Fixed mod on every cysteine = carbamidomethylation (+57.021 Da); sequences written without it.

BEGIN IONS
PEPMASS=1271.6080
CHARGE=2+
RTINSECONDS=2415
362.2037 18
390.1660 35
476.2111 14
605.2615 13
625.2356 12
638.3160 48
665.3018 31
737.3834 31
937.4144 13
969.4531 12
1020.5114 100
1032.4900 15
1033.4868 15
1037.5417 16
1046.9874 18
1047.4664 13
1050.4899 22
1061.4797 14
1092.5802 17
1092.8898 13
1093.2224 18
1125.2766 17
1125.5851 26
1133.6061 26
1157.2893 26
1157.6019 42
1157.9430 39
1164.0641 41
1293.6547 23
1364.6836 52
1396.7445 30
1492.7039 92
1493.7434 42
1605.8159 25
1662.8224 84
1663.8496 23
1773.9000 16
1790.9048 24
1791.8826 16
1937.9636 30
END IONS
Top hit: TNPYEFQGLGAACLPWVFESAGK
Estimated confidence: confident, 99%
Alternative assignments: none in contention
PTMs: only the fixed ones | Share of listed intensity explained: 62% | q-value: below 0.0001 | Protein: Phospho-2-dehydro-3-deoxyheptonate aldolase (MXAN_3219, Q1D7F5) | Location: 140-162 | Protein's organism: Myxococcus xanthus | Order not shown by the fragments: T1-N2, P3-Y4, G10-A11, P15-W16, F18-E19, S20-K23
Fragment matches:
m/z 362.2037: y4
m/z 390.1660: internal PYE
m/z 476.2111: b4
m/z 605.2615: b5
m/z 638.3160: y6
m/z 737.3834: y7
m/z 937.4144: b8
m/z 1020.5114: y9
m/z 1032.4900: b9-H2O
m/z 1033.4868: b9-H2O iso1
m/z 1050.4899: b9
m/z 1133.6061: y10
m/z 1164.0641: y21 2+
m/z 1293.6547: y11
m/z 1364.6836: y12
m/z 1492.7039: y14
m/z 1605.8159: y15
m/z 1662.8224: y16
m/z 1790.9048: y17
m/z 1937.9636: y18

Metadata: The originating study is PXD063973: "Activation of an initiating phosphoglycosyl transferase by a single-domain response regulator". In terms of species, the sample is from Myxococcus xanthus DK 1622. Sample details: strain: DK1622 background; material: cells. The proteins were cleaved with trypsin. Measured on Orbitrap Exploris 480 (HCD).